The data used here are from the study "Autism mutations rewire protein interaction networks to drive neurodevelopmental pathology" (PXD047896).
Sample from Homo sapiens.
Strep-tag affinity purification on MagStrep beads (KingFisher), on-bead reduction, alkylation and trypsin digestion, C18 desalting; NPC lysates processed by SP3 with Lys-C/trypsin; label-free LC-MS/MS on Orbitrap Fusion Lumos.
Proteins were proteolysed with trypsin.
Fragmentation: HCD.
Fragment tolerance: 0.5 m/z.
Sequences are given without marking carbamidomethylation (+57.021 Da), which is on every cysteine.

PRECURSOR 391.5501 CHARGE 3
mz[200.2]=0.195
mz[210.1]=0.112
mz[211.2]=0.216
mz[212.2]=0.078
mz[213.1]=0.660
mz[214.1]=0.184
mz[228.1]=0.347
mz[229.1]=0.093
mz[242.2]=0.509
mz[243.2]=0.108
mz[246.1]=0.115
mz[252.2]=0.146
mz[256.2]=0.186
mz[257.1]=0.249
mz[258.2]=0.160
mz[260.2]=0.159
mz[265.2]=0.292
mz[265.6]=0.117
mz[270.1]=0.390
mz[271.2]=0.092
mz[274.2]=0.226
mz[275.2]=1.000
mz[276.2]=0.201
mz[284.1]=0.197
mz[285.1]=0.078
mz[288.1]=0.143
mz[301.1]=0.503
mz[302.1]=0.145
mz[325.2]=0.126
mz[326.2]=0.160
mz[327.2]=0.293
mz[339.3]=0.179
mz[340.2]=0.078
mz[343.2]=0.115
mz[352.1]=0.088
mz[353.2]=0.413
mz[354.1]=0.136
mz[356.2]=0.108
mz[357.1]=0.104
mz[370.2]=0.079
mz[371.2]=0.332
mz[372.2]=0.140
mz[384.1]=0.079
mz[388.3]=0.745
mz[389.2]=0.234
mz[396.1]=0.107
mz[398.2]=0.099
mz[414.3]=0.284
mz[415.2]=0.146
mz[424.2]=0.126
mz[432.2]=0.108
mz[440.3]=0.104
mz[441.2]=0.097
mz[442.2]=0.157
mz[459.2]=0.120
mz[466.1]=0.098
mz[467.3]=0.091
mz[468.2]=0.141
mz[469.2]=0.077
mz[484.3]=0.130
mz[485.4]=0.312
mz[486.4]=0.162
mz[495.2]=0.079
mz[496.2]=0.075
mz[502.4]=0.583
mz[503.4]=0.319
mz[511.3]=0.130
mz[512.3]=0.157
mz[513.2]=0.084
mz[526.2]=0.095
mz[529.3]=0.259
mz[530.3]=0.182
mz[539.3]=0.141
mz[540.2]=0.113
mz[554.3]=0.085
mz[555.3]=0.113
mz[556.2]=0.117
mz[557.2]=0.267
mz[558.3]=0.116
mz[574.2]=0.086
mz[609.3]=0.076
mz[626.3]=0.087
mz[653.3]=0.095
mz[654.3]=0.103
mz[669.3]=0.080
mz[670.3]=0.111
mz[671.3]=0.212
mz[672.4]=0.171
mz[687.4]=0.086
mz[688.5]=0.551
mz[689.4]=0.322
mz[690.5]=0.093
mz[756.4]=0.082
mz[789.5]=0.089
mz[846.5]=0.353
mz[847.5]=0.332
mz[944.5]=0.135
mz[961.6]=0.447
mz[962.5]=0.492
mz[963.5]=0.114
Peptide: LPDGTWN[+0.9840]LKK
ID confidence: 0.85
PTMs: deamidation on N7; Chemical formula: C54H85N13O16; Calculated mass: 1171.6237 Da; Mass error: +4.0 ppm; Share of listed intensity explained: 20%; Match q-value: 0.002; Taxon: Homo sapiens; Order not fixed by the main ion series: L1-P2, G4-T5
Ion assignments: {"y2": 275.2, "y3": 388.3, "y4": 503.4, "y7++": 424.2, "y8": 962.5, "b2": 211.2, "b3": 326.2, "b5": 484.3, "b6": 670.3, "y4-H2O": 485.4, "b7-H2O++": 384.1, "y3 13C": 389.2, "y8 13C": 963.5}